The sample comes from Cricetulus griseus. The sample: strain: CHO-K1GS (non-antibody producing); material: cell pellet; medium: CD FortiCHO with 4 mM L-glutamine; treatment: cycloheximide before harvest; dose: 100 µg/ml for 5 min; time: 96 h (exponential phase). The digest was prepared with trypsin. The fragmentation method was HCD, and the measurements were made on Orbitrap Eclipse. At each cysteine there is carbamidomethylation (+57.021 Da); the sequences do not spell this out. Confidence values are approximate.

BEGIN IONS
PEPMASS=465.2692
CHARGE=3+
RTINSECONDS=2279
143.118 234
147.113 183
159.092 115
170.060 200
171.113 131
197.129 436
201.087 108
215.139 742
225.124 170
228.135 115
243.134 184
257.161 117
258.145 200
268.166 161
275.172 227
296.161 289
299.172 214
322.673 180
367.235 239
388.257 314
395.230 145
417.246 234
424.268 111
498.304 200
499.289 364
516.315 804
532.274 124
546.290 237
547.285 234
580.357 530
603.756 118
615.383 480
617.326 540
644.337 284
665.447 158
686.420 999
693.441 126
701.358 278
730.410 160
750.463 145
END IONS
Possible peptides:
* RGPLVGIGPSSTPR (confidence 90%)
PTMs: none | Intensity explained: 19% | Bonds covered: 5 of 13 | Observed mass: 1392.786 Da | Order taken from the database: R1-L4, V5-G6, S10-R14
Fragment annotation:
ion	m/z
b6	580.357
y6	644.337
y7	701.358
y5	547.285
y6(2+)	322.673
a7	665.447
b8	750.463
b7	693.441
b4	424.268
Another precursor seems to contribute: ELAVQIQK, 2+, precursor 464.78. Ions: y1 147.113, b2 243.134, y2 275.172, y3 388.257, y4 516.315, y5 615.383, y6 686.420